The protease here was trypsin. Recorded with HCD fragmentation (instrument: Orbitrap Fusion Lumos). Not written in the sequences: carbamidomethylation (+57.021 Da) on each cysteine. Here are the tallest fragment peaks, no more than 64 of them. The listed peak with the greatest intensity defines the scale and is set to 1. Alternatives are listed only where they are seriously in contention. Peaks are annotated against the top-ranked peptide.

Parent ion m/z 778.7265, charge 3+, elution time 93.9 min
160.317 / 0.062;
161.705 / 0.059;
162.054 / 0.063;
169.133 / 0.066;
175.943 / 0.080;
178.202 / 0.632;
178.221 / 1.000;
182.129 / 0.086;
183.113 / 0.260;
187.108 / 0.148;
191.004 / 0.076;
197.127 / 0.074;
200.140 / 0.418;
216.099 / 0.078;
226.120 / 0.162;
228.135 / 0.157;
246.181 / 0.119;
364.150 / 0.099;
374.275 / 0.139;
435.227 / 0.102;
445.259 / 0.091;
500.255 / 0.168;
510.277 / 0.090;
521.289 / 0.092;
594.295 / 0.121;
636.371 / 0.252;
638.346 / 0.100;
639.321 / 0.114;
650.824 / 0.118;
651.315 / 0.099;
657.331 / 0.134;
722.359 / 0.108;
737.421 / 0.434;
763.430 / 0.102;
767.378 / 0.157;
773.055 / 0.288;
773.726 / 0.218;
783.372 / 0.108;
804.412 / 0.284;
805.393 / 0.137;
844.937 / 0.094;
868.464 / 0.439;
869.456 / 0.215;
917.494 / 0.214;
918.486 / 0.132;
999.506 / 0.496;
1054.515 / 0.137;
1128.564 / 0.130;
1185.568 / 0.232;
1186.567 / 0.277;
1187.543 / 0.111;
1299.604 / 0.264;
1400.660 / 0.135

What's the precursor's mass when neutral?
M = (m/z − 1.00728) × 3 = 2333.158 Da.

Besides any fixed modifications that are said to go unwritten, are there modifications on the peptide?
Negative.

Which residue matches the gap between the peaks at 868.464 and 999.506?
The residue mass of methionine (M) is 131.040, which matches the gap of 131.042.

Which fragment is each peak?
y2+ +VK 246.181, y3+ +K 374.275, y5+ +FD 636.371, y6+ +T 737.421, y7+ +M 868.464, y8+ +M 999.506, y8++ 500.255, y9+ +E 1128.564, y10+ +G 1185.568, y11+ +N 1299.604, y12+ +T 1400.660, b2+ +QV 228.135, b5-NH3+ 510.277, b6-NH3+ 657.331, b7-NH3+ 804.412, b8-NH3+ 917.494, a2+ 200.140, parent-NH3+++ 773.055, int. TN 216.099, int. TFD 364.150, y10+ 13C 1186.567

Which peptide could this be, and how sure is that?
QVGNKFFLTNGEMMTFDKVK
Conf.: 99%

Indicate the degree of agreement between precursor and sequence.
Referenced to the computed m/z of 778.7255, the error is +1.2 ppm.

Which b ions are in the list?
b2.